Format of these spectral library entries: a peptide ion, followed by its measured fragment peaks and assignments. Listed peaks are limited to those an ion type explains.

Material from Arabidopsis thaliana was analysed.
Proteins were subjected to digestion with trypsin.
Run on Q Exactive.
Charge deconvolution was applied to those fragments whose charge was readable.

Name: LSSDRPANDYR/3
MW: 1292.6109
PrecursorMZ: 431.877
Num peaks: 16
136.075 3 Imm-Y
158.091 2 y(1)-NH3
173.127 11 a(2)
175.118 7 y(1)
201.122 5 b(2)
321.153 3 y(2)-NH3
338.180 79 y(2)
359.165 3 y(6)-H2O²⁺
446.197 2 int SSDR
538.245 3 y(9)-H2O²⁺
538.740 1 y(9)-NH3²⁺
581.762 5 y(10)-H2O²⁺
735.338 12 y(6)
891.438 14 y(7)
1093.494 40 y(9)
1180.526 100 y(10)
Match confidence: 0.99